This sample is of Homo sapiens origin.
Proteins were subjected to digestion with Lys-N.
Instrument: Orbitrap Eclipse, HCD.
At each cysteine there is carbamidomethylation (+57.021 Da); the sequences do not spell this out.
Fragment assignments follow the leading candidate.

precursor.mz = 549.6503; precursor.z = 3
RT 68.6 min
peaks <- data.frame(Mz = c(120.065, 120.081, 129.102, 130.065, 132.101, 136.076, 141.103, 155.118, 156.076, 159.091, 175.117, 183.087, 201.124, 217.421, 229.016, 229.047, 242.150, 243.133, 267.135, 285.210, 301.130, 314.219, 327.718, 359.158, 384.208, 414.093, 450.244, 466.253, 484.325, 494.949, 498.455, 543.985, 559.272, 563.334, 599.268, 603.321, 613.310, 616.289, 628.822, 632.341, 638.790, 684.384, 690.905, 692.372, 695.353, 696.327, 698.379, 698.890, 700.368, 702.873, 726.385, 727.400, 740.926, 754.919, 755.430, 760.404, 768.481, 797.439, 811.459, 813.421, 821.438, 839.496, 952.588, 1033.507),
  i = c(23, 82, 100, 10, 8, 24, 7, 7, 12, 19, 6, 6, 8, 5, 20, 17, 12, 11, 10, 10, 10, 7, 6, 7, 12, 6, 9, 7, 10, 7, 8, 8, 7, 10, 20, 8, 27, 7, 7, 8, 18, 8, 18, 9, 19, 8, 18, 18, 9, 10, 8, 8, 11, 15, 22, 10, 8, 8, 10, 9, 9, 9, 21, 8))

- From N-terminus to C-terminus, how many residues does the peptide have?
  Residues: 15.

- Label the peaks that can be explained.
  120.065 y1
120.081 imm F
159.091 imm W
267.135 y2
314.219 b3
327.718 b7^2
484.325 b5
543.985 precursor-NH3^3
690.905 b13^2
695.353 y5
755.430 b14-H2O^2
768.481 b8
839.496 b9
952.588 b10
1033.507 y9-NH3

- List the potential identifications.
  KGKGILGNAIKWNFT (99%)

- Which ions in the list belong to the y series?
  y1, y2 and y5.

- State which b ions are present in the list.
  b3, b5, b7, b8, b9, b10 and b13.